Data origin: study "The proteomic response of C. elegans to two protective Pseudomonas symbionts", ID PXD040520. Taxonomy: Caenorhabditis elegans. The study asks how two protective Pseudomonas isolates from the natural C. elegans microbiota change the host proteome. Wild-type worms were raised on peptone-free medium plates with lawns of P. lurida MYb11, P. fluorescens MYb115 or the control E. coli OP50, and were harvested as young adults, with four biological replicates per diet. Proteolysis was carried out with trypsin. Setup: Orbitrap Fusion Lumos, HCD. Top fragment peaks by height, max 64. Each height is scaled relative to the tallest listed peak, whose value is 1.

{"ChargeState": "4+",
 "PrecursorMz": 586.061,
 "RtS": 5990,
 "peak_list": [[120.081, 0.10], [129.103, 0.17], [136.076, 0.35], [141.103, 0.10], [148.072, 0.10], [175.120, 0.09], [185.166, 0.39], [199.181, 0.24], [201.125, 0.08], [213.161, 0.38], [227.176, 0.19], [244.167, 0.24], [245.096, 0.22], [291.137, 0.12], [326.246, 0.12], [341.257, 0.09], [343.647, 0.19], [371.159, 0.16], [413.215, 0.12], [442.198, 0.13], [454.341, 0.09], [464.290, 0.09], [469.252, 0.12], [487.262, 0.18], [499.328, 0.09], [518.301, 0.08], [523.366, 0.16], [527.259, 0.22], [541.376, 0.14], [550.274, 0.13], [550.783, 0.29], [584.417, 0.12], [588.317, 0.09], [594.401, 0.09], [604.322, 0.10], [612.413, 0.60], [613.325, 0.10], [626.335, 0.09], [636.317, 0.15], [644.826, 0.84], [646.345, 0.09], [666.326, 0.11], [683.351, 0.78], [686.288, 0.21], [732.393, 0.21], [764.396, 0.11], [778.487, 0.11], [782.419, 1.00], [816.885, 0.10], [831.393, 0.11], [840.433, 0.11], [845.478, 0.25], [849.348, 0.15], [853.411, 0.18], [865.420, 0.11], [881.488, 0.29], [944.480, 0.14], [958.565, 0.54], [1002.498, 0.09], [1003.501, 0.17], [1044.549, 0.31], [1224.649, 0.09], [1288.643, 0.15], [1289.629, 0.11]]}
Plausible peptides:
#1 KVIISAPSADAPM(ox)YVVGVNHEK, 99%
PTMs: oxidation on M13; Share of listed intensity explained: 64%; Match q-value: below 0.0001; Observed mass: 2340.215 Da; Residues the ladder does not order: K1-I3, S8-A11, P12-M13, H20-K22
Assignments: y3 at 413.22; y4 at 527.26; y5 at 626.34; y6 at 683.35; y7 at 782.42; y8 at 881.49; y9 at 1044.55; y11 at 1288.64; y11++ at 644.83; y15++ at 816.89; y16++ at 865.42; b3 at 341.26; b4 at 454.34; b5 at 541.38; b6 at 612.41; y1-H2O at 129.10; y6-NH3 at 666.33; y11-CH4SO at 1224.65; y11-NH3++ at 636.32; b5-H2O at 523.37; b6-H2O at 594.40; b8-H2O at 778.49; b11-H2O++ at 518.30; a6 at 584.42; VI-CO internal at 185.17; II-CO internal at 199.18; IS internal at 201.13; VI internal at 213.16; II internal at 227.18; PM(ox) internal at 245.10; VII internal at 326.25; PSAD internal at 371.16; PSADA internal at 442.20; imm(Y) at 136.08